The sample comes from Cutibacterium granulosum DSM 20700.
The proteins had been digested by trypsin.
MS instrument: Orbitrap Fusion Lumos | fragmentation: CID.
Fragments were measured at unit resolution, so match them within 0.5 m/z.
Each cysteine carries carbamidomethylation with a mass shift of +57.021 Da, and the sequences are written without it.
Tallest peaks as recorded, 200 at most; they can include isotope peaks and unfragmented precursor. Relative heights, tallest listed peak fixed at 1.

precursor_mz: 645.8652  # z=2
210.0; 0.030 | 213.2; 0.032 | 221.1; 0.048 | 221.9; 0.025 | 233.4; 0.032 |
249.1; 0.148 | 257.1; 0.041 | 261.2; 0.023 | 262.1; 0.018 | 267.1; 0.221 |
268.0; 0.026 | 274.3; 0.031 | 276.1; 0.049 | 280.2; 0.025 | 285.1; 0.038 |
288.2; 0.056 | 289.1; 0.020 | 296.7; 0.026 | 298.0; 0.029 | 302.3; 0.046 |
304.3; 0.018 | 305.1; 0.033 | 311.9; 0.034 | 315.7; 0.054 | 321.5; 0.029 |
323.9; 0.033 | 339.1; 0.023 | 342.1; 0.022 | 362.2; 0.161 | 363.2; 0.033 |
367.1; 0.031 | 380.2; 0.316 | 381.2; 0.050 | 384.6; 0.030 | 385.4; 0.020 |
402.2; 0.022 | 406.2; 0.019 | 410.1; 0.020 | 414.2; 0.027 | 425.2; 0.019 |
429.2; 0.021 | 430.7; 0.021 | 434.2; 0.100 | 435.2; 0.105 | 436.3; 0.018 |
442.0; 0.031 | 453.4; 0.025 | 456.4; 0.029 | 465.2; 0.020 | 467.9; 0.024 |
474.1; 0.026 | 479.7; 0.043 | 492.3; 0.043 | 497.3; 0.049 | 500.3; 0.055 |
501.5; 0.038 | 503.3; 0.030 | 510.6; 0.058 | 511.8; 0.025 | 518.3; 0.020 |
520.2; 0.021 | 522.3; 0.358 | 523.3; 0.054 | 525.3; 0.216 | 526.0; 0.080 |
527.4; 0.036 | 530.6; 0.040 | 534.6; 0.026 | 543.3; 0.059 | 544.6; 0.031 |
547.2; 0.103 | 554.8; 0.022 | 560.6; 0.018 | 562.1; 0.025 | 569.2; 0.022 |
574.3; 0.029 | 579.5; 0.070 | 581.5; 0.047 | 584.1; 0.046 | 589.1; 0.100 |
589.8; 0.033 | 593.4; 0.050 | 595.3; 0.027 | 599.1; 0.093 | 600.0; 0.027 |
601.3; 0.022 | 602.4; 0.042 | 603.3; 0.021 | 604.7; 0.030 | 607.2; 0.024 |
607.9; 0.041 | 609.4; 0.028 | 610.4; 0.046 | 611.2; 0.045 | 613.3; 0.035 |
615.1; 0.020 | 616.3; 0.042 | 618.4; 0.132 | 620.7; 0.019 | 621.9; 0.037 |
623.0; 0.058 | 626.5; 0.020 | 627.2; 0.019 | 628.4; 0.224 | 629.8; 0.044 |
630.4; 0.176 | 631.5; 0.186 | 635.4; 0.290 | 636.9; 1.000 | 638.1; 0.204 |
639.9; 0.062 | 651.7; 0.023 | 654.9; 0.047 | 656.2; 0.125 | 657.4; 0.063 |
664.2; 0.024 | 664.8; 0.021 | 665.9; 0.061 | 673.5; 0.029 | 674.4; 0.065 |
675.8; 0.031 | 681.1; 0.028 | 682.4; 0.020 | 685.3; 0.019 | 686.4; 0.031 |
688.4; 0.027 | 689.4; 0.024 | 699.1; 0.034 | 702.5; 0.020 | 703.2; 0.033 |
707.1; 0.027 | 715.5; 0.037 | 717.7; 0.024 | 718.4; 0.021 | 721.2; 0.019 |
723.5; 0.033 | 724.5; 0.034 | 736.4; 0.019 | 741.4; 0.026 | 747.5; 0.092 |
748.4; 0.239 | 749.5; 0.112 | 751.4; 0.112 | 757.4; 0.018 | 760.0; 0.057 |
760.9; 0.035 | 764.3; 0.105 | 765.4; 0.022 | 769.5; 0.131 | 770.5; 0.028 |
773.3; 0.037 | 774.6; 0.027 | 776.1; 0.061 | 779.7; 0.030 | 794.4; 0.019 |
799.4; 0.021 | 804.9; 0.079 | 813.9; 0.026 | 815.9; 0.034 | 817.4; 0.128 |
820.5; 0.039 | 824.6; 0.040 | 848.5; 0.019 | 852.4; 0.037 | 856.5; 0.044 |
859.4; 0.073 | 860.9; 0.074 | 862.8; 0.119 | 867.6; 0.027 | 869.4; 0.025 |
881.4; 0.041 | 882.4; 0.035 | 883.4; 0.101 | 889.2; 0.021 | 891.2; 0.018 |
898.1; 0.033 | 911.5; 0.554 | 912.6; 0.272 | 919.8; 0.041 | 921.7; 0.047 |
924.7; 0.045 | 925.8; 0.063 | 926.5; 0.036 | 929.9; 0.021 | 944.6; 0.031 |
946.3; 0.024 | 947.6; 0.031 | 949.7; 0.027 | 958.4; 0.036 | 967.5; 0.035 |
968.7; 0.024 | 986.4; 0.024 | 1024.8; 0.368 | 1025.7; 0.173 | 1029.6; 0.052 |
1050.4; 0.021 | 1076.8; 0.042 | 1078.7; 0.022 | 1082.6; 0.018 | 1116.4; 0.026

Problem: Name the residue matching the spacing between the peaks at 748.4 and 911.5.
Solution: Gap of 163.1 observed, consistent with residue mass 163.1 for tyrosine (Y).

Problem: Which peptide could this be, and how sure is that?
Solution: EHLYLISFLR
Chance of being right: 99%

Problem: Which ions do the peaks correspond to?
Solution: 288.2: y(2), 435.2: y(3), 522.3: y(4), 635.4: y(5), 748.4: y(6), 911.5: y(7), 1024.8: y(8), 267.1: b(2), 380.2: b(3), 543.3: b(4), 656.2: b(5), 769.5: b(6), 856.5: b(7), 618.4: y(5)-NH3, 249.1: b(2)-H2O, 362.2: b(3)-H2O, 525.3: b(4)-H2O, 751.4: b(6)-H2O, 636.9: prec-H2O^2, 363.2: b(3)-H2O isotope, 381.2: b(3) isotope, 436.3: y(3) isotope, 523.3: y(4) isotope, 657.4: b(5) isotope, 749.5: y(6) isotope, 770.5: b(6) isotope, 912.6: y(7) isotope, 1025.7: y(8) isotope